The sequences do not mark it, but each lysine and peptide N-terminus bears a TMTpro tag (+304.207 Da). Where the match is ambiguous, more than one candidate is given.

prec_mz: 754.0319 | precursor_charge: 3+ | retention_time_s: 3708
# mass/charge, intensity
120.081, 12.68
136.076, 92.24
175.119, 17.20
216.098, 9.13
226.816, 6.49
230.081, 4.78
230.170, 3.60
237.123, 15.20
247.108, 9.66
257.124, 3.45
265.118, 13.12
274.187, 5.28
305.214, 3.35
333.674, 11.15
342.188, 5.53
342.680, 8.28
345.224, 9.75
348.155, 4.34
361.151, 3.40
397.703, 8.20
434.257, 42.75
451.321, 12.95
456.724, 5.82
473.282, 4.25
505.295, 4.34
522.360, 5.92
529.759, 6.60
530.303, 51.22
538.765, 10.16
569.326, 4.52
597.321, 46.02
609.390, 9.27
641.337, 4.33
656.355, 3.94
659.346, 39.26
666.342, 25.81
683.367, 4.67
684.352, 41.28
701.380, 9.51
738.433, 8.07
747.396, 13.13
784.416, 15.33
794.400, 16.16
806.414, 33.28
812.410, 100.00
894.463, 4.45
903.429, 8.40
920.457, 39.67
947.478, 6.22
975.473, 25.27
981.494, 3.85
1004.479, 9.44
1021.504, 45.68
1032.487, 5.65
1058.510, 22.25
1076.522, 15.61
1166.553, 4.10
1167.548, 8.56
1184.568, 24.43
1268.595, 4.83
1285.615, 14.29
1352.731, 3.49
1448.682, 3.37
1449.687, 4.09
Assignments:
120.081	imm F
136.076	imm Y
175.119	y1
216.098	internal SQ
237.123	internal YT-28
247.108	internal YT-18
257.124	internal GQA
265.118	internal YT
274.187	y2
305.214	cleaved tag
345.224	y3
434.257	b1
473.282	y4
530.303	y5
569.326	a2
597.321	b2
641.337	y6-18
656.355	a3
659.346	y6
666.342	b3-18
684.352	b3
784.416	a4
794.400	b4-18
806.414	y7
812.410	b4
903.429	y8-17
920.457	y8
947.478	a5
975.473	b5
1004.479	y9-17
1021.504	y9
1058.510	b6-18
1076.522	b6
1166.553	y10-18
1167.548	y10-17
1184.568	y10
1268.595	y11-17
1285.615	y11
1448.682	y12
1449.687	y12 isotope
Assignment: EYSQYTYTNFEGQAVR - almost certain, 99%
Elemental formula: C95[13C]7H147N23[15N]2O33
Error: -1.3 ppm
Intensity explained: 84%
Bonds covered: 15 of 15
Protein: DUF4288 domain-containing protein (Bd1363, Q6MN97)
Protein positions: 58-73
Neutral mass: 2259.074 Da

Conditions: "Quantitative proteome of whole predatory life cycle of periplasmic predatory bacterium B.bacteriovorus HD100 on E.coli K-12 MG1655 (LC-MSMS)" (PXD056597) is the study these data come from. The analysed material came from Bdellovibrio bacteriovorus HD100. The sample: strain: HD100 and K-12 MG1655; material: cell pellet; genotype: wild type; medium: Ca/HEPES buffer. The peptides result from digestion with trypsin. Run on Orbitrap Fusion Lumos.